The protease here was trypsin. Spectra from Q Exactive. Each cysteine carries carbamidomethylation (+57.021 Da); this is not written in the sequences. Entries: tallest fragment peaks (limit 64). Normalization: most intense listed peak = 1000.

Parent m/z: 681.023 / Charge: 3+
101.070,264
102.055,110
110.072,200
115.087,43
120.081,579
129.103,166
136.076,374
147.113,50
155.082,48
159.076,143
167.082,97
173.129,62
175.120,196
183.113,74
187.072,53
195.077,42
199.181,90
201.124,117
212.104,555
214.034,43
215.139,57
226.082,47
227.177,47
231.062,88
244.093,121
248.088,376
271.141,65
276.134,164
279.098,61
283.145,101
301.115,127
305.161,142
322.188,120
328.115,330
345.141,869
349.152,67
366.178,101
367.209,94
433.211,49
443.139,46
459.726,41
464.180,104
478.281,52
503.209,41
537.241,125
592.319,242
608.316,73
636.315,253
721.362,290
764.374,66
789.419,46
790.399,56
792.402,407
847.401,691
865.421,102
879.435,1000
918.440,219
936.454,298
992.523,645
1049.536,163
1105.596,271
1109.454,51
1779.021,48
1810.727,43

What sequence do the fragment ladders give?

With a charge of 3+, the precursor at m/z 681.023 amounts to 2040.047 Da as a neutral molecule.

From the C-terminus, the y series, with water plus one proton (19.018) as its origin:
y1 175.120: +156.102 = R
y2 322.188: +147.068 = F
y(n) 478.281: +156.093 = tentatively R, or G + V, order unknown
y(n) 592.319: +114.038 = N
y(n) 721.362: +129.043 = E
y(n) 792.402: +71.040 = A
y(n) 879.435: +87.033 = S
y(n) 992.523: +113.088 = L/I
y(n) 1105.596: +113.073 = L/I
Whole peptide (MH+) minus the last y ion: 935.46 = a gap of unknown composition

b-ion ladder, read starting at the N-terminus, from a single proton (1.007):
b(n) 366.178: +365.171 = a gap of unknown composition
b(n) 537.241: +171.063 = tentatively G + N, order unknown
b(n) 636.315: +99.074 = V
b(n) 764.374: +128.059 = Q
b(n) 865.421: +101.047 = T
b(n) 936.454: +71.033 = A
b(n) 1049.536: +113.082 = L/I

Putting the steps together: {365.171}{171.063}VQTALLSAEN{156.093}FR. This is not a full sequence. Any L could be I.

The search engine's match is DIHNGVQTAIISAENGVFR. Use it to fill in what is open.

DIH accounts for the 365.171 gap (calc. 365.170).
NG accounts for the 171.063 gap (calc. 171.064).
GV accounts for the 156.093 gap (calc. 156.090).
Calculated mass 2040.039 Da; observed 2040.047 Da.

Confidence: almost certain
Matched peaks: 879.435 y(8)+; 847.401 b(8)-H2O+; 992.523 y(9)+; 120.081 imm F; 792.402 y(7)+; 936.454 b(9)+; 721.362 y(6)+; 1105.596 y(10)+; 101.070 imm Q; 636.315 b(6)+; 592.319 y(5)+; 918.440 b(9)-H2O+; 110.072 imm H; 175.120 y(1)+; 1049.536 b(10)+; 159.076 int(SA); 305.161 y(2)-NH3+; 301.115 int(ENG); 537.241 b(5)+; 244.093 int(EN); 322.188 y(2)+; 201.124 a(2)+; 102.055 imm E; 865.421 b(8)+; 366.178 b(3)+; 199.181 int(II-CO); 608.316 a(6)+; 764.374 b(7)+; 271.141 int(NGV); 478.281 y(4)+; 433.211 b(8)++; 226.082 int(EN-H2O); 227.177 int(II); 459.726 b(9)-H2O++